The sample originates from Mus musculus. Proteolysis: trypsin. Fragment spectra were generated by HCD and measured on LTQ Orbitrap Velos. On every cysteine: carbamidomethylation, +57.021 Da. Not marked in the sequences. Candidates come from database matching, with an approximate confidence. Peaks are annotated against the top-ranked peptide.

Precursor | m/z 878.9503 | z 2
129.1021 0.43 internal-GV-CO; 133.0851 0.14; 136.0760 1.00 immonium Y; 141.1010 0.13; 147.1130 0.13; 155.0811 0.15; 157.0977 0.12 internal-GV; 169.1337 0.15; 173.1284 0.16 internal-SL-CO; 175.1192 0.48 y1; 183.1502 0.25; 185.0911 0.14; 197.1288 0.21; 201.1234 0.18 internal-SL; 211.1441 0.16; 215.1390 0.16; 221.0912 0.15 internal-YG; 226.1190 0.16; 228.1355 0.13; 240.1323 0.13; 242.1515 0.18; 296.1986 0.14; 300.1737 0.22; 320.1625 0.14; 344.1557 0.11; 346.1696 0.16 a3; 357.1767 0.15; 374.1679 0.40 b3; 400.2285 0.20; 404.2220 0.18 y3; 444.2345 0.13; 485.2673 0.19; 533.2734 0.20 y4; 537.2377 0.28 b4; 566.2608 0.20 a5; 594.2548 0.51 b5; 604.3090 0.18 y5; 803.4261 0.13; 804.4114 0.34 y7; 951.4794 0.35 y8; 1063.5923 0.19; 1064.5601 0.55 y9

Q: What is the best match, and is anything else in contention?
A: [-17.0265]-QYVYGVLFSLAETQR - secure, 99%

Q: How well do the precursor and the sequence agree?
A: The computed m/z is 878.9489; the error is therefore +1.6 ppm.

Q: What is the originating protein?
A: Constitutive coactivator of PPAR-gamma-like protein 2 (Fam120c, Q8C3F2), residues 654 to 668.